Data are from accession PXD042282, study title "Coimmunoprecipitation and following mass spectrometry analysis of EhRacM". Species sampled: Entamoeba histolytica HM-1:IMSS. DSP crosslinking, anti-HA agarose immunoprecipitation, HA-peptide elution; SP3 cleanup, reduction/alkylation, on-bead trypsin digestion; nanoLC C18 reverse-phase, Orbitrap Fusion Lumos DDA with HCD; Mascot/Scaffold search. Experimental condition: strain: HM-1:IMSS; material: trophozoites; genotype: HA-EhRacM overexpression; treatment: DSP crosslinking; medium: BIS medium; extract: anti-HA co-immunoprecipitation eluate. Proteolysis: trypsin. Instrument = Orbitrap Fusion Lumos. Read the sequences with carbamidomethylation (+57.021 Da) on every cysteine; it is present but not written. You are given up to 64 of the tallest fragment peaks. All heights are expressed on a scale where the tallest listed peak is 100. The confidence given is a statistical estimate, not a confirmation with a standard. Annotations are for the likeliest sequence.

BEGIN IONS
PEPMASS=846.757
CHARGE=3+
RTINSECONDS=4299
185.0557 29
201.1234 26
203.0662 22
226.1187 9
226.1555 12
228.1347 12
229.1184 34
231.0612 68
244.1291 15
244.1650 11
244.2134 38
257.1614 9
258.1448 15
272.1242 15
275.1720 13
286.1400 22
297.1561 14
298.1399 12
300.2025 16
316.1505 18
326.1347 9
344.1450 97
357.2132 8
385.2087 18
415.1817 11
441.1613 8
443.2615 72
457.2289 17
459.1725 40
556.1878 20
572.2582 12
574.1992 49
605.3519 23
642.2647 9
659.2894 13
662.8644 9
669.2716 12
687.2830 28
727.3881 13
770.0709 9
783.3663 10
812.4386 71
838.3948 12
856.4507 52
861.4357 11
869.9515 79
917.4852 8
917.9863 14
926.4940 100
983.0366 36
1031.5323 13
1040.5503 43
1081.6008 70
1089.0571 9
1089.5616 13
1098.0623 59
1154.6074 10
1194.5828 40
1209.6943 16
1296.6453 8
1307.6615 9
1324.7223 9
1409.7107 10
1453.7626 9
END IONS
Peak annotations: 201.1234 (int. DL-CO); 203.0662 (a2+); 226.1187 (int. QP); 226.1555 (int. KP); 229.1184 (int. DL); 231.0612 (b2+); 244.1291 (int. DK); 257.1614 (y2-H2O+); 258.1448 (y2-NH3+); 275.1720 (y2+); 286.1400 (int. LDG); 297.1561 (int. QPA); 316.1505 (a3+); 326.1347 (b3-H2O+); 344.1450 (b3+); 415.1817 (int. DGLE); 441.1613 (b4-H2O+); 443.2615 (y4+); 457.2289 (int. LDDL); 459.1725 (b4+); 556.1878 (b5-H2O+); 574.1992 (b5+); 605.3519 (y11++); 659.2894 (a6+); 662.8644 (y12++); 669.2716 (b6-H2O+); 687.2830 (b6+); 727.3881 (y13++); 770.0709 (y21+++); 812.4386 (y15++); 856.4507 (y8+); 861.4357 (y16-NH3++); 869.9515 (y16++); 917.4852 (y17-H2O++); 917.9863 (y17-NH3++); 926.4940 (y17++); 983.0366 (y18++); 1040.5503 (y19++); 1081.6008 (y10+); 1089.0571 (y20-H2O++); 1089.5616 (y20-H2O++ isotope); 1098.0623 (y20++); 1154.6074 (y21++); 1209.6943 (y11+); 1324.7223 (y12+); 1453.7626 (y13+)
Sequence: DDLDDLLDGLEDKPKPTSQPAQK - 99%
Modifications: none
Explained intensity: 82%
From protein: LIM zinc finger domain containing protein (EHI_022960, C4LUK9)
Location: 150-172
Species: Entamoeba histolytica
Order not shown by the fragments: G9-L10, P14-K15, P16-Q19, P20-A21, Q22-K23